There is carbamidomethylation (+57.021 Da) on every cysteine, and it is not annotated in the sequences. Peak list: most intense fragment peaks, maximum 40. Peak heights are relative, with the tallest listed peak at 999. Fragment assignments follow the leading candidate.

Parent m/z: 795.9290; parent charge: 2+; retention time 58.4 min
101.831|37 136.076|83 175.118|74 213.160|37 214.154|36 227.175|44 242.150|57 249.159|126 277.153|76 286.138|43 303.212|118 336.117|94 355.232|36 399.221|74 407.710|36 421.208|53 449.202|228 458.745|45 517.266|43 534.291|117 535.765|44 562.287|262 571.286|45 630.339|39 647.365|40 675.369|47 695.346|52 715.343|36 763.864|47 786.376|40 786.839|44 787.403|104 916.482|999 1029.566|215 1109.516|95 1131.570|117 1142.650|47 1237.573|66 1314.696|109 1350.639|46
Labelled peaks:
  175.118 y(1)
  303.212 y(2)
  916.482 y(8)
  458.745 y(8)^2+
  1029.566 y(9)
  1142.650 y(10)
  1314.696 y(12)
  277.153 b(2)
  449.202 b(4)
  562.287 b(5)
  675.369 b(6)
  249.159 a(2)
  421.208 a(4)
  534.291 a(5)
  227.175 internal-II
  286.138 internal-GDI
  336.117 internal-YGD
  399.221 internal-GDII
  136.076 imm Y
Leading candidate: IYGDIIPATTQDKR, 90%
Modifications: none; Formula: C70H115N19O23; Theoretical neutral mass: 1589.8413 Da; Explained intensity: 72%; Source protein: Succinate-semialdehyde dehydrogenase (Mp_6g21500, A0AAF6BUK0); Residues: 168-181; Protein's organism: Marchantia polymorpha; Order not fixed by the main ion series: I1-Y2, G3-D4, P7-D12

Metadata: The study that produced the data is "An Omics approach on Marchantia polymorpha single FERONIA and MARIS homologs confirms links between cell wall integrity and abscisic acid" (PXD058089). The analysed material came from Marchantia polymorpha. The sample: run type: fraction series; material: thallus with rhizoids; pooled conditions: Tak-1, Tak-2, Mpfer-1, Mpmri-1; extract: strong cation exchange fractionation; fraction: SCX fraction 8. Proteins were proteolysed with trypsin. Acquired on Q Exactive Plus with HCD.